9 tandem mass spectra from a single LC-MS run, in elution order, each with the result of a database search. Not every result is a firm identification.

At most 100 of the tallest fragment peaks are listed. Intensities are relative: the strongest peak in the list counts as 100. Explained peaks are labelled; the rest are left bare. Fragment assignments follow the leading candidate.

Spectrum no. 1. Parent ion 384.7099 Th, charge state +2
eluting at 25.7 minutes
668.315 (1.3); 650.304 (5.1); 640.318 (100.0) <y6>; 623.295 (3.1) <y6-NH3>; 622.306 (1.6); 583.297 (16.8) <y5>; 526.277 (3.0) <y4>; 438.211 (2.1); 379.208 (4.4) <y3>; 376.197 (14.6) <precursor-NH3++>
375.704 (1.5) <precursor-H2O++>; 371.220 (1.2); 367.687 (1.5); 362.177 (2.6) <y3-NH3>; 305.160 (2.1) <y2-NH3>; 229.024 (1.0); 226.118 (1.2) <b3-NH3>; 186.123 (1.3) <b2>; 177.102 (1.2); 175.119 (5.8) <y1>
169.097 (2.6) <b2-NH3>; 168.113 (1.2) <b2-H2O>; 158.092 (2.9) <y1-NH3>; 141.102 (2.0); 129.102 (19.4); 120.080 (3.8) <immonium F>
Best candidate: KGGFGFR
Assignment confidence: almost certain, 99%
PTMs: none; Formula: C36H53N11O8; Error: -3.4 ppm; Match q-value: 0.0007; Neutral mass: 767.405 Da

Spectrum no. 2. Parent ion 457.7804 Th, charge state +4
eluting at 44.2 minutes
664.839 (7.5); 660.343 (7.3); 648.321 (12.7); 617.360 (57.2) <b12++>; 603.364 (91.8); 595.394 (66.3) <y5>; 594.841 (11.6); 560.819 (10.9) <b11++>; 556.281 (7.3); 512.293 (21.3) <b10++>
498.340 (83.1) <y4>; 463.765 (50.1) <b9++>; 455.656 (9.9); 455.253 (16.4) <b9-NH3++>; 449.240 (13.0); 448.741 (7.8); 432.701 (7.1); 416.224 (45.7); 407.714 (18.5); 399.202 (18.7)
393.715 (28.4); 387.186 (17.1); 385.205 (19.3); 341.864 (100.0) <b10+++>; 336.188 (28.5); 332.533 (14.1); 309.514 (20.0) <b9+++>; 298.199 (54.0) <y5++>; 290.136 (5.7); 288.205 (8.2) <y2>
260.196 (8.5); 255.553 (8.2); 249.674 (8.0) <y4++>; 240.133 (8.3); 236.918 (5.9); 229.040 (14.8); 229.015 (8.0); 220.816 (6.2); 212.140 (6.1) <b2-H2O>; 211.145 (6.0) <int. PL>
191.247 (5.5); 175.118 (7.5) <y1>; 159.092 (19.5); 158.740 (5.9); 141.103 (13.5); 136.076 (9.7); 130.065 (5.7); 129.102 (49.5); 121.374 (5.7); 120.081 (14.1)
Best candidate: KTNRAARGAPPLPPILR
Assignment confidence: highly likely, 90%
PTMs: none; Formula: C81H142N28O20; Error: -1.7 ppm; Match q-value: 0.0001; Neutral mass: 1827.092 Da

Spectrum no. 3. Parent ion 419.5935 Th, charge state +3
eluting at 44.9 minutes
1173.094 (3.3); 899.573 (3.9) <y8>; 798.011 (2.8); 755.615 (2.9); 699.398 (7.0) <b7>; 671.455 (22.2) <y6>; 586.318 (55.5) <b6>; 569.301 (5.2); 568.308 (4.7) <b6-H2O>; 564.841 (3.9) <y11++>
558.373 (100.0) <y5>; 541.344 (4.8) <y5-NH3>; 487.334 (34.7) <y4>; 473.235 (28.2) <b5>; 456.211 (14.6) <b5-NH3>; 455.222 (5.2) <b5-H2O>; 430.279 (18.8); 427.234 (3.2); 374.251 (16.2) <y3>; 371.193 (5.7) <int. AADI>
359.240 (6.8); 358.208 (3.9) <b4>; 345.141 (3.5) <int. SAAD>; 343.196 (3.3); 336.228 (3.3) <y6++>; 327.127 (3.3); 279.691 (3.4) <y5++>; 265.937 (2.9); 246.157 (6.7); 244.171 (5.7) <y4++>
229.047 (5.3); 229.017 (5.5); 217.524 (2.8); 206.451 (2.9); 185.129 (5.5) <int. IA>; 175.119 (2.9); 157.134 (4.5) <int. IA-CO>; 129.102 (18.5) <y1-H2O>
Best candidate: KSAADIIALARK
Assignment confidence: almost certain, 99%
PTMs: none; Formula: C55H101N17O16; Error: -2.0 ppm; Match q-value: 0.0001; Neutral mass: 1255.759 Da

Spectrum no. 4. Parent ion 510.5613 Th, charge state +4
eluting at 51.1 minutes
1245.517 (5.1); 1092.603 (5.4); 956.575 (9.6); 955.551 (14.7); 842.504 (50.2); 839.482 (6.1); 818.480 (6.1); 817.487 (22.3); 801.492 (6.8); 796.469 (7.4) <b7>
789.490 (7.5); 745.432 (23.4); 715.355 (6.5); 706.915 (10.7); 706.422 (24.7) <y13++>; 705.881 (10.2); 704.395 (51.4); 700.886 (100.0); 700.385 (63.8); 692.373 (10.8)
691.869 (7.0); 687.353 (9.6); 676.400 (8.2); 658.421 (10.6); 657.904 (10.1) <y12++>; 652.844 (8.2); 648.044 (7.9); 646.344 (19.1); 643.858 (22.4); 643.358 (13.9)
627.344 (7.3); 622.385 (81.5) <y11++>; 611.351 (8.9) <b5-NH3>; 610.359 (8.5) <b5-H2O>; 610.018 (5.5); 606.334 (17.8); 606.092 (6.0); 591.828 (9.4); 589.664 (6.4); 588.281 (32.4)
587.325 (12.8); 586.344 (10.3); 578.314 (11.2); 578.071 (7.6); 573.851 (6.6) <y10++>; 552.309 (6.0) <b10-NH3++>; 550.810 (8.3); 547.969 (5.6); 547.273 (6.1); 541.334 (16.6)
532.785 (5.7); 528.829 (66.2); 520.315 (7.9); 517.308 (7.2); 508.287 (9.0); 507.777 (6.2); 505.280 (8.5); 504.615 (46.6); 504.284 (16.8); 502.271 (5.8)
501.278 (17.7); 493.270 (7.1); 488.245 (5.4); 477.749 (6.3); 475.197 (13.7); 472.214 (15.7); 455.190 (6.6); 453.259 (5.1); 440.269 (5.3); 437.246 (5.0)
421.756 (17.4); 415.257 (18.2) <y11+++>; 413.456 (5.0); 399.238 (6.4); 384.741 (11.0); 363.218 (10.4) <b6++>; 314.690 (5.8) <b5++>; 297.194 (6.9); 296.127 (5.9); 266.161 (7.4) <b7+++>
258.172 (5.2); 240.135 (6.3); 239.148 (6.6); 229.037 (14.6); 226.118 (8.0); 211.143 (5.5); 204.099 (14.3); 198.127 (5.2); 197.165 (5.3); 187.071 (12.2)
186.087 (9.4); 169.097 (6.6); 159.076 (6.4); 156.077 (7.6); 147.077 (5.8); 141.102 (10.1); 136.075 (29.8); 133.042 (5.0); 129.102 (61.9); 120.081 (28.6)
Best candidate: KRLETPAPQVPARRLLPP
Assignment confidence: about even, 60%
Neutral mass: 2038.216 Da

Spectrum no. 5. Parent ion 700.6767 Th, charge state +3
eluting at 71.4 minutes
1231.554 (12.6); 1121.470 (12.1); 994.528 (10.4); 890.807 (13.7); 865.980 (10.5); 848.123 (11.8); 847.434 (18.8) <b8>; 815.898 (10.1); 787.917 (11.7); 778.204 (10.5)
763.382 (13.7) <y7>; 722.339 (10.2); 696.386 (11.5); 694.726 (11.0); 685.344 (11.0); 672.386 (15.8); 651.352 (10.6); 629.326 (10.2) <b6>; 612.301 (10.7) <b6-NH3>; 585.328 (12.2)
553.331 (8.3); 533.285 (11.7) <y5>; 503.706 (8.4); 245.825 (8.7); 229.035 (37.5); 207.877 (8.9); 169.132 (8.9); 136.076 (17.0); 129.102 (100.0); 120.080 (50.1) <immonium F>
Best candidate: KESVNAAFEM(ox)TLTEGSKLE
Assignment confidence: about even, 60%
Neutral mass: 2099.008 Da

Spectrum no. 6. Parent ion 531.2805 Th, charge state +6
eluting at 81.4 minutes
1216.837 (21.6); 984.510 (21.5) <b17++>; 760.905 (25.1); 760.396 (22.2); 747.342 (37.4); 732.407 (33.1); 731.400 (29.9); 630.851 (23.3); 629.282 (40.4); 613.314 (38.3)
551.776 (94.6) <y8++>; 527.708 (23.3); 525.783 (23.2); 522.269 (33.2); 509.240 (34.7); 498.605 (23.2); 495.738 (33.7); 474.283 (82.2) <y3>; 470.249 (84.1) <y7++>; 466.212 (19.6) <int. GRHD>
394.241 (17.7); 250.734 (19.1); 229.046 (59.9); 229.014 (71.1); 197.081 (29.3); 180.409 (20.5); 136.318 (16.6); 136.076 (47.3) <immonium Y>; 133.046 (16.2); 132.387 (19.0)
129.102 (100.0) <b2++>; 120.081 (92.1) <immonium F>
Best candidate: KKTSFGSLKDEDRIFTNLYGRHDWRL
Assignment confidence: about even, 60%
Neutral mass: 3181.639 Da

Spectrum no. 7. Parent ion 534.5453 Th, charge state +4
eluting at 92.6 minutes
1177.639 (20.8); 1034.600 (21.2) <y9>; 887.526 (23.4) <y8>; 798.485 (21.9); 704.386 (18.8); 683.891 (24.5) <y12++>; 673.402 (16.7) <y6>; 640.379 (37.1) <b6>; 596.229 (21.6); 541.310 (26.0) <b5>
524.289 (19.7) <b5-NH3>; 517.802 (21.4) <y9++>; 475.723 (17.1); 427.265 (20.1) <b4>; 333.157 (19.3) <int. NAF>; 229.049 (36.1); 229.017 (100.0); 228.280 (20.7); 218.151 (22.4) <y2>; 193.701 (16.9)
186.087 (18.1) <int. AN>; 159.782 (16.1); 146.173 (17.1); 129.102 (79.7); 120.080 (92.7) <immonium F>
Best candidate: KANINVENAFFTLARDIKA
Assignment confidence: highly likely, 90%
PTMs: none; Formula: C96H155N27O28; Error: -0.7 ppm; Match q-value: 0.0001; Neutral mass: 2134.152 Da

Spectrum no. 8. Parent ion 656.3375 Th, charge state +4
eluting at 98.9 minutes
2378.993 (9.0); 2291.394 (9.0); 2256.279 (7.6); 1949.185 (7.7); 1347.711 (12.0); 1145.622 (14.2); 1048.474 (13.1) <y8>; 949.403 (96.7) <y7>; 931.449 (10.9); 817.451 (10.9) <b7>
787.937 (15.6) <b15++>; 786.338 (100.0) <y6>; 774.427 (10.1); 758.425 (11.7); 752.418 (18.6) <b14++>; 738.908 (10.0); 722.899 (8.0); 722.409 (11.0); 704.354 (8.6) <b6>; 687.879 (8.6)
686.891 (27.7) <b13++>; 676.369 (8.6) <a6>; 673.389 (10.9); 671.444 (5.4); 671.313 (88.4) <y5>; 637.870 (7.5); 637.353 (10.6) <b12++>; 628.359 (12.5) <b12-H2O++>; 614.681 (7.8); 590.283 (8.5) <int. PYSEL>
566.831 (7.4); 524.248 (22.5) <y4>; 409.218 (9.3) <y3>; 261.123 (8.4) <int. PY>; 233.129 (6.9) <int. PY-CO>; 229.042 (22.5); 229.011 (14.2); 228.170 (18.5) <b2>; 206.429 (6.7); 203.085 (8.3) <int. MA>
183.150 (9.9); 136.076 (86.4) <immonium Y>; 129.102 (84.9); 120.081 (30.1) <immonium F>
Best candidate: KVPYSELGGKTLVMAVYDFDRFS
Assignment confidence: almost certain, 99%
PTMs: none; Formula: C121H184N28O35S; Error: +0.4 ppm; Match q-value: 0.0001; Neutral mass: 2621.321 Da

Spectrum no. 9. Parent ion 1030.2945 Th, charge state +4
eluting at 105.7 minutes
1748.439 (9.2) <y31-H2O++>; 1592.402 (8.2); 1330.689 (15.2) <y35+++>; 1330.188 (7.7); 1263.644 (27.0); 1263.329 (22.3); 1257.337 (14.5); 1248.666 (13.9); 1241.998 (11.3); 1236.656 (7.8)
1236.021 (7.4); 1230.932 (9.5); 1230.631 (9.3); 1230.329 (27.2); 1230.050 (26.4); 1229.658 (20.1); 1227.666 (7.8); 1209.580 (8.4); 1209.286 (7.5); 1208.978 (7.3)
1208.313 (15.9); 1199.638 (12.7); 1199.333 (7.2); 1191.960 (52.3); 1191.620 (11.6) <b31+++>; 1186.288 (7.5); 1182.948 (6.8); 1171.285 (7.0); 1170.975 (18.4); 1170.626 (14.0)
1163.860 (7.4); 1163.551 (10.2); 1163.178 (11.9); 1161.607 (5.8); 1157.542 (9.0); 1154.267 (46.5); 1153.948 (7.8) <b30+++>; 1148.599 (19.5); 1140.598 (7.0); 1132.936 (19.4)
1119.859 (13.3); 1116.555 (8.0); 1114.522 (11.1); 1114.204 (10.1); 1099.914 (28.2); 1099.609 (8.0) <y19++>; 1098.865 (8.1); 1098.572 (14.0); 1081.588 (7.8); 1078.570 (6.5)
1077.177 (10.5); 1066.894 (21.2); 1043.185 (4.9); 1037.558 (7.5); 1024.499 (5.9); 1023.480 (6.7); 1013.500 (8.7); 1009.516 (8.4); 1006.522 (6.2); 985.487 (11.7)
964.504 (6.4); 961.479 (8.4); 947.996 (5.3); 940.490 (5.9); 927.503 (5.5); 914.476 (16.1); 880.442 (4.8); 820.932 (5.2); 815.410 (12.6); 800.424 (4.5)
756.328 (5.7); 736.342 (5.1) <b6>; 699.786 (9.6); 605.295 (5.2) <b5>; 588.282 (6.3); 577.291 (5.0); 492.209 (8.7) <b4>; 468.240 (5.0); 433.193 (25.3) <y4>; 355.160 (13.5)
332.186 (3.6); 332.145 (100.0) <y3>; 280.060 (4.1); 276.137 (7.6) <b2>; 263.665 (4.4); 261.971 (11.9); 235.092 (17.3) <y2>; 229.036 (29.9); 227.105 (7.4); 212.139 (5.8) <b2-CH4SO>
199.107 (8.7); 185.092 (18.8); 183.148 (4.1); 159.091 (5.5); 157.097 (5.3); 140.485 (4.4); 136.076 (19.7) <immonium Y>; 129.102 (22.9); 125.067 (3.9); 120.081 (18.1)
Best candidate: KM(ox)TDIMTEGITIVEDINKRREPLPSLEAVYLITPSE
Assignment confidence: highly likely, 90%
PTMs: oxidation on M2; Formula: C180H301N45O60S2; Error: +3.9 ppm; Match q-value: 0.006; Neutral mass: 4117.149 Da

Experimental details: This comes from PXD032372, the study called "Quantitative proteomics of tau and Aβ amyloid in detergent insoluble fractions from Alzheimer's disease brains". The sample material stems from Homo sapiens. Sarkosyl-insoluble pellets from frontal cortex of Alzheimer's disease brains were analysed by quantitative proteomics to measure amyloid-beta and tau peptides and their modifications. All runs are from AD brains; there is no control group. Sample details: material: frontal cortex; clinical group: Alzheimer's disease. The protease here was Lys-N. The spectra come from Orbitrap Eclipse, and fragmentation was by HCD.